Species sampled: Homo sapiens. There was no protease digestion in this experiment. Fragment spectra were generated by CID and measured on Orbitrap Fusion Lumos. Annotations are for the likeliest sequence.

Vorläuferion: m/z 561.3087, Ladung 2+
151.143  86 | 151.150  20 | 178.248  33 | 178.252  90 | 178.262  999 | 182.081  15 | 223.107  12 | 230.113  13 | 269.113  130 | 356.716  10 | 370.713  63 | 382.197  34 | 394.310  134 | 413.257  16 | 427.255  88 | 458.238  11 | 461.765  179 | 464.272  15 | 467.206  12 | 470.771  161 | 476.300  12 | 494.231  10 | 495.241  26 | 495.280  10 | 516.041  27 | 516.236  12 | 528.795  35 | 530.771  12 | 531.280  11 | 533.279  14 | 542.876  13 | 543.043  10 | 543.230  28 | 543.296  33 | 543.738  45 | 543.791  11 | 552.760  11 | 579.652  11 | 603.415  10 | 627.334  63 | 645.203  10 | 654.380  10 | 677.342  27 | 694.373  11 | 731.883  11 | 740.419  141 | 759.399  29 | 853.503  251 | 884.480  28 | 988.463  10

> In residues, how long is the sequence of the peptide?
Residues: 9.

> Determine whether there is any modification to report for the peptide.
No, none.

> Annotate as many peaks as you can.
182.081	y1 +Y
269.113	y2 +S
382.197	y3 +I
495.280	y4 +I
464.272	b4
627.334	b5 +Y
740.419	b6 +I
370.713	b6++
853.503	b7 +I
427.255	b7++
470.771	b8++ +S
461.765	b8-H2O++

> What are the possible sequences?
{"RVHAYIISY": "99%"}